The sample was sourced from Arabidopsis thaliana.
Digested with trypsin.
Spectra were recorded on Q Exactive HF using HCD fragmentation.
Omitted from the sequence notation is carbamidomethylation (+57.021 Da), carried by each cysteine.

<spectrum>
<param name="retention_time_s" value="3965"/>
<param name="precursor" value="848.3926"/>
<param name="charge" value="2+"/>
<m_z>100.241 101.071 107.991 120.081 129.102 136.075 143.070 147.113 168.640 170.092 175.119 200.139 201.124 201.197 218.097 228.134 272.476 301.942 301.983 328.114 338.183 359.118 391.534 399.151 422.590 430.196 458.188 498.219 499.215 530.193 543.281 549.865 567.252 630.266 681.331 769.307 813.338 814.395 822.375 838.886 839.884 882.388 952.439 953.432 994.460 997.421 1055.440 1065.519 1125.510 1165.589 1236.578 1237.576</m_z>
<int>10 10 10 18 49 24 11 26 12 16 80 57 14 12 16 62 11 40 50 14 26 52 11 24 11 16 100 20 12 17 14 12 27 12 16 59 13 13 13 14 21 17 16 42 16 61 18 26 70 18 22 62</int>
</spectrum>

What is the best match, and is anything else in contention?
NLDDIKDISDNYDR
Reliability: confident, 99%

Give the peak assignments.
136.08: imm. Y | 175.12: y1 | 200.14: a2 | 201.12: internal IS | 228.13: b2 | 430.20: a4 | 458.19: b4 | 499.22: y8++ | 567.25: y4 | 769.31: y6 | 814.40: b7 | 839.88: precursor-NH3++ | 882.39: y7 | 997.42: y8 | 1125.51: y9

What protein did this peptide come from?
Probable protein S-acyltransferase 3 (PAT03, Q5PNZ1), residues 376 to 389 (other genes whose proteins hold it: 2).

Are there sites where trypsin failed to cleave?
After K6; 1 in total.